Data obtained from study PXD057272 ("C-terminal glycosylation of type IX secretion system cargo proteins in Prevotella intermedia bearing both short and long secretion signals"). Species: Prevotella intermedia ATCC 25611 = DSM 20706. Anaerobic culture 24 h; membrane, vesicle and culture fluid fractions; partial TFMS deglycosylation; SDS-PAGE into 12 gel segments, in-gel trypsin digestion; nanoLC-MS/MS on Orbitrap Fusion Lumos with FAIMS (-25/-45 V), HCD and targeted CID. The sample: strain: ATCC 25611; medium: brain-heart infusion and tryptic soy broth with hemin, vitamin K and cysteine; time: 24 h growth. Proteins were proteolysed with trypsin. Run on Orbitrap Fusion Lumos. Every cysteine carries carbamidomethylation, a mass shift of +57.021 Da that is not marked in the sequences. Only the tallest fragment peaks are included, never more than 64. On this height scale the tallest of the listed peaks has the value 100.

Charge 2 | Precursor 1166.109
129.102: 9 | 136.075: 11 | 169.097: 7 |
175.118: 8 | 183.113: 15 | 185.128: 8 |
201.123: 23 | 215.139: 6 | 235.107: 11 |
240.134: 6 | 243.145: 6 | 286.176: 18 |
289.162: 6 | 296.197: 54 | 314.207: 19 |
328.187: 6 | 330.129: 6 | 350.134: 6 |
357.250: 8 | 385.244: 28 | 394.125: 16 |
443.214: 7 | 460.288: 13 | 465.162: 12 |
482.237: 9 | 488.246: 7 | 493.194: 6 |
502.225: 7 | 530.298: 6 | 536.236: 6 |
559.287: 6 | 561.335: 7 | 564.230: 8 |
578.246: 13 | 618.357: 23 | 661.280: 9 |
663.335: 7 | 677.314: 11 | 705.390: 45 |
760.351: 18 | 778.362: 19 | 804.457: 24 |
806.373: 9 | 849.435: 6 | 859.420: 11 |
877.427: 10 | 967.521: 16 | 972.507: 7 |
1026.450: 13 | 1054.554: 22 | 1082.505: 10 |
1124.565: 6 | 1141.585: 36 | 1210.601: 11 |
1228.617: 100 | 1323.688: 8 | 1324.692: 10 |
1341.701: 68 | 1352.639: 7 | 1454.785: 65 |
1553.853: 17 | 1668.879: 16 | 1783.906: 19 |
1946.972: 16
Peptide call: VTLAYDDVLLSSSYVSGTNKAK
How sure: firm
Modifications: none | Observed mass: 2330.203 Da | Stretches of unproven order: V1-T2, N19-K22
Assignments:
y4	460.288
y5	561.335
y6	618.357
y7	705.390
y8	804.457
y9	967.521
y10	1054.554
y11	1141.585
y12	1228.617
y13	1341.701
y14	1454.785
y15	1553.853
y16	1668.879
y17	1783.906
y18	1946.972
b2	201.123
b3	314.207
b4	385.244
b6	663.335
b7	778.362
b8	877.427
y1-H2O	129.102
y11-NH3	1124.565
y12-H2O	1210.601
y13-H2O	1323.688
b2-H2O	183.113
b3-H2O	296.197
b5-H2O	530.298
b7-H2O	760.351
b8-H2O	859.420
b9-H2O	972.507
a4	357.250
a8	849.435
int(LA)	185.128
int(TL)	215.139
int(AY)	235.107
int(NK)	243.145
int(TLA)	286.176
int(DVL)	328.187
int(DDV)	330.129
int(AYD)	350.134
int(YDD)	394.125
int(DDVL)	443.214
int(AYDD)	465.162
int(YDDV)	493.194
imm Y	136.075
y13-H2O 13C	1324.692